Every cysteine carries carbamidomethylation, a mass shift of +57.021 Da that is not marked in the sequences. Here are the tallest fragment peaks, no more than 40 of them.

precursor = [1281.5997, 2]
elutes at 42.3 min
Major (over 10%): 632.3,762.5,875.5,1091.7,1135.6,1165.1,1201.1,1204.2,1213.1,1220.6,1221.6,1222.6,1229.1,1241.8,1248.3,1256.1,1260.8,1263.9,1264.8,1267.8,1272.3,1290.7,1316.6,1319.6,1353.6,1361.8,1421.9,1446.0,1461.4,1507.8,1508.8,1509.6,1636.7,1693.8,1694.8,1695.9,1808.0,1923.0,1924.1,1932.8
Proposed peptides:
  YYNLSDIGESTVEDTIMDIIDR (prob. 0.90)
Mods: none
Chemical formula: C110H172N26O42S
Source protein: Putative competence-damage inducible protein (cinA, A0AAC9W4G7)
Position in protein: 180-201
Taxon: Eubacterium limosum
Order taken from the database: Y1-I7, S10-T11, D14-T15, M17-R22
Explained peaks:
y6 762.5
y7 875.5
y9 1091.7
y10 1220.6
y11 1319.6
y13 1507.8
y14 1636.7
y15 1693.8
p-H2O(2+) 1272.3
y13 M+1 1508.8

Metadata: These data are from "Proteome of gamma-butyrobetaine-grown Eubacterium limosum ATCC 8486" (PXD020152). The sample comes from Eubacterium limosum. The sample: strain: ATCC 8486; genome: CP019962.1; material: cells; treatment: gamma-butyrobetaine as growth substrate; dose: 50 mM; medium: defined anaerobic low salt medium. Protein cleavage by trypsin. The instrument used was Orbitrap Fusion. Expect fragment mass errors of up to 0.5 m/z.